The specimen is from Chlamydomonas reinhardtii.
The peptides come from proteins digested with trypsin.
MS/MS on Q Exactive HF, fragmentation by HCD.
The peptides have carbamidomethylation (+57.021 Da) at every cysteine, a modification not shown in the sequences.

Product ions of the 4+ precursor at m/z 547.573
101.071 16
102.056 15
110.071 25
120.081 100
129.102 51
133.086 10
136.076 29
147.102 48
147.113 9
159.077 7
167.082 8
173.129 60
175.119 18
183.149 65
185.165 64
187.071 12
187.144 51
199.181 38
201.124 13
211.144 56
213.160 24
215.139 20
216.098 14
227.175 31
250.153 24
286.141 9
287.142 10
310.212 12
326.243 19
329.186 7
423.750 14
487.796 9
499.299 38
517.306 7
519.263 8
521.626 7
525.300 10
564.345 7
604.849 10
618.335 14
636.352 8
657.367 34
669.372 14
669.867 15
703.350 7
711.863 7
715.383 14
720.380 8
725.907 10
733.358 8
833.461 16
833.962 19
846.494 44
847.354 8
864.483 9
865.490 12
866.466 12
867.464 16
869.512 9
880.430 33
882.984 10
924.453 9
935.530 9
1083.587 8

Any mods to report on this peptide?
No.

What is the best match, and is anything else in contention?
#1 LVPLVSQIEAYKPLHPQVR (firm)

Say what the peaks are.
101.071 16 Q immonium
102.056 15 E immonium
110.071 25 H immonium
120.081 100 none
129.102 51 none
133.086 10 none
136.076 29 Y immonium
147.102 48 none
147.113 9 none
159.077 7 none
167.082 8 none
173.129 60 none
175.119 18 y1
183.149 65 none
185.165 64 a2
187.071 12 none
187.144 51 none
199.181 38 none
201.124 13 none
211.144 56 none
213.160 24 b2
215.139 20 none
216.098 14 none
227.175 31 none
250.153 24 y4(2+)
286.141 9 none
287.142 10 none
310.212 12 b3
326.243 19 none
329.186 7 none
423.750 14 y7(2+)
487.796 9 y8(2+)
499.299 38 y4
517.306 7 none
519.263 8 none
521.626 7 none
525.300 10 int. PLVSQ
564.345 7 none
604.849 10 y10(2+)
618.335 14 none
636.352 8 y5
657.367 34 none
669.372 14 y11(2+)
669.867 15 none
703.350 7 none
711.863 7 none
715.383 14 none
720.380 8 none
725.907 10 y12(2+)
733.358 8 none
833.461 16 y14(2+)
833.962 19 y14(2+) 13C
846.494 44 y7
847.354 8 none
864.483 9 none
865.490 12 none
866.466 12 none
867.464 16 none
869.512 9 none
880.430 33 none
882.984 10 y15(2+)
924.453 9 none
935.530 9 none
1083.587 8 none

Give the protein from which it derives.
Cyclic nucleotide-binding domain-containing protein (CHLRE_02g093850v5, A0A2K3E1G8), residues 70 to 88.

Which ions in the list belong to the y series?
y1, y4, y5, y7, y8, y10, y11, y12, y14 and y15.